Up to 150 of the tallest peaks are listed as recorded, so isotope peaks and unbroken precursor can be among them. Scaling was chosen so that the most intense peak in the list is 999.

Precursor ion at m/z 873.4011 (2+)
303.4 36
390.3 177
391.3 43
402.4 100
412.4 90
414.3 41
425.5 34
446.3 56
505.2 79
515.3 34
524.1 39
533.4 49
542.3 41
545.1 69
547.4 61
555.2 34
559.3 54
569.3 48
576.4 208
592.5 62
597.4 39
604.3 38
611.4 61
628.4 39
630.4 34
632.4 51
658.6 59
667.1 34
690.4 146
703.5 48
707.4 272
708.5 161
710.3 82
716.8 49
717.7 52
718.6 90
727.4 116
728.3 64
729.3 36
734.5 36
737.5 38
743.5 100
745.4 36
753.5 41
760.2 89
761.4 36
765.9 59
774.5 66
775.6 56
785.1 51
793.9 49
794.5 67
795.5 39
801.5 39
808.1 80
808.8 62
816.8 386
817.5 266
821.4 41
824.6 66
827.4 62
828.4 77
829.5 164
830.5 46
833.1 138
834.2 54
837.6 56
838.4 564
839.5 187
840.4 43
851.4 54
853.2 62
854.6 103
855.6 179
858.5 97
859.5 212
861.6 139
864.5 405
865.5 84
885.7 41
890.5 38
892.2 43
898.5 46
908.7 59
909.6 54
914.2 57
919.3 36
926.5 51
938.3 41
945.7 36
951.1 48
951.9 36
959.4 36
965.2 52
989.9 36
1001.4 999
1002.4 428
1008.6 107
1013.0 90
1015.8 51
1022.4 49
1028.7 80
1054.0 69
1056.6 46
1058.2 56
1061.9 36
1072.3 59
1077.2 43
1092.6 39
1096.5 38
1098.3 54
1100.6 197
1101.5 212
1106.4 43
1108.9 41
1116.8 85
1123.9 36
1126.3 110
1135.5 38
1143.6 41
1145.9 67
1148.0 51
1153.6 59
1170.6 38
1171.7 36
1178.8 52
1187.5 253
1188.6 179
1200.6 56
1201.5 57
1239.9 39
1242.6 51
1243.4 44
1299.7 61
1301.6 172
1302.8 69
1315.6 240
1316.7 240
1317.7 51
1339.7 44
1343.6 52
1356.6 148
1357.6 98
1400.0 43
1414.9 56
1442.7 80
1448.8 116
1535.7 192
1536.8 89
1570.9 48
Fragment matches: [(390.3, "y4"), (505.2, "y5 +D"), (576.4, "y6 +A"), (707.4, "y7 +M"), (838.4, "y8 +M"), (1001.4, "y9 +Y"), (1100.6, "y10 +V"), (1187.5, "y11 +S"), (1301.6, "y12 +N"), (1448.8, "y13 +F"), (1535.7, "y14 +S"), (816.8, "y15^2 +P"), (745.4, "b7"), (1356.6, "b12"), (690.4, "y7-17"), (821.4, "y8-17"), (808.1, "y15-18^2"), (542.3, "b5-17"), (628.4, "b6-18"), (727.4, "b7-18"), (890.5, "b8-18"), (1153.6, "b10-17"), (1339.7, "b12-17"), (864.5, "parent-18^2"), (391.3, "y4 iso1"), (708.5, "y7 iso1"), (839.5, "y8 iso1"), (1002.4, "y9 iso1"), (1188.6, "y11 iso1"), (1357.6, "b12 iso1"), (1536.8, "y14 iso1")]
Sequences that fit:
1. LPSFNSVYMMADSGAR (prob. 0.99)
Modified residues: none; Molecular formula: C75H116N20O24S2; Calculated monoisotopic mass: 1744.7913 Da; Precursor error: -2.1 ppm; Intensity explained: 43%; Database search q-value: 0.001; Neutral mass: 1744.788 Da

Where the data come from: Species in the dataset: Bathymodiolus thermophilus and Bathymodiolus azoricus. Conditions of this sample: material: gill tissue. Digestion: trypsin. Fragments were measured at unit resolution, so match them within 0.5 m/z.